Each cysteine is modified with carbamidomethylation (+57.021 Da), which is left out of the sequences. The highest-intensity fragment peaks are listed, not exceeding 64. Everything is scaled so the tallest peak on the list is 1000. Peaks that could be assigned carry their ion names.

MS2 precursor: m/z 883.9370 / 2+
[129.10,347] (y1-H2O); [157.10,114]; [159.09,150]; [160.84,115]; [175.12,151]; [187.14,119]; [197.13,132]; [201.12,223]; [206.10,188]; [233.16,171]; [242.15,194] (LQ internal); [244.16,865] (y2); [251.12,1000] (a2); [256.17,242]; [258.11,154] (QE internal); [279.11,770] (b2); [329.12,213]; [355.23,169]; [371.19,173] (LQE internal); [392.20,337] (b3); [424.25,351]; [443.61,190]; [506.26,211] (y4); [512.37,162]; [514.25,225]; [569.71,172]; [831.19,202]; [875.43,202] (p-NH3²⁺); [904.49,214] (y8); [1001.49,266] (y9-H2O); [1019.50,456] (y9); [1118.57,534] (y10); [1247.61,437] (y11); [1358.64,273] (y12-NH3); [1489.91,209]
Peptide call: MFLQEVDGIDIFDPK (very strong, 99%)
Modified residues: none
Elemental formula: C81H123N17O25S
Precursor error: -0.1 ppm
Intensity explained: 65%
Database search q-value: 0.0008
Source protein: Type III pantothenate kinase (coaX, E6MGL4)
Organism: Pseudoramibacter alactolyticus
Order taken from the database: M1-F2, G8-I11, F12-D13, P14-K15

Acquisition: Species listed for the study: Anaerostipes caccae and Pseudoramibacter alactolyticus. Sample details: material: cells; time: mid-exponential phase. Digestion protease: trypsin. Note that the data were acquired on Q Exactive with HCD fragmentation.